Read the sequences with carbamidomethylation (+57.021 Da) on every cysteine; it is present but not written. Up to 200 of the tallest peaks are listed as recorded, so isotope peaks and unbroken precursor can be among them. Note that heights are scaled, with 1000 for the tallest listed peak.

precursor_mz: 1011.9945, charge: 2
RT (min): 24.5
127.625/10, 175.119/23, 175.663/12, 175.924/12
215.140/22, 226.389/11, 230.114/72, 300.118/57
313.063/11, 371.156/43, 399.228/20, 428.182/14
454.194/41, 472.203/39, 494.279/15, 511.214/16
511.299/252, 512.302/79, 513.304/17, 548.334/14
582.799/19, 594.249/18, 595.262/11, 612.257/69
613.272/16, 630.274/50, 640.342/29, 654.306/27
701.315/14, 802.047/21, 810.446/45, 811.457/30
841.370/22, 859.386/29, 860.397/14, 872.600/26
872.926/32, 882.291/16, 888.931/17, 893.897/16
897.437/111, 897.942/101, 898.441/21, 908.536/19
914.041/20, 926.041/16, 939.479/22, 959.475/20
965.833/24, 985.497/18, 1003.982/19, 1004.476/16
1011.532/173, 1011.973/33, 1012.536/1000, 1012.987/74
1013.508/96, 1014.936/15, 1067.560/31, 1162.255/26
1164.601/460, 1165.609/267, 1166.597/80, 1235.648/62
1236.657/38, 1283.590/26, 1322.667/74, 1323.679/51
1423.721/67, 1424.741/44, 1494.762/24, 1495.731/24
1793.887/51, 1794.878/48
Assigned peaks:
175.119	y1
511.299	y5
640.342	y6
810.446	y8
939.479	y9
1067.560	y11
1164.601	y12
582.799	y12++
1235.648	y13
1322.667	y14
1423.721	y15
1494.762	y16
1793.887	y19
897.437	y19++
230.114	b2
701.315	b7
859.386	b9
494.279	y5-NH3
888.931	y19-NH3++
511.214	b5-H2O
841.370	b9-H2O
300.118	internal-PSD
371.156	internal-PSDA
428.182	internal-QPSD
472.203	internal-PSDAT
512.302	y5 isotope
513.304	y5 2nd isotope
860.397	b9 isotope
897.942	y19++ isotope
898.441	y19++ 2nd isotope
1165.609	y12 isotope
1236.657	y13 isotope
1323.679	y14 isotope
1794.878	y19 isotope
Suggested sequence: TQPSDATSAPGAEGLEPPAAR (99%)
PTMs: none
Chemical formula: C84H135N25O33
Precursor error: +4.5 ppm
Share of listed intensity explained: 50%
Bonds covered: 12 of 20
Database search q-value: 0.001
Neutral mass: 2021.974 Da
Termini: one end was not made by the enzyme
Residues the ladder does not order: T1-Q2, P3-D5, G11-A12, G14-L15, P17-A20

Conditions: The sample analysed here came from Homo sapiens. Recorded for this sample: strain: HEK293A; material: cell lysate immunoprecipitate; extract: S-protein agarose pull-down, SDS-PAGE gel slices, trypsin digest. The peptides result from digestion with trypsin. MS instrument: LTQ Orbitrap Elite | fragmentation: HCD.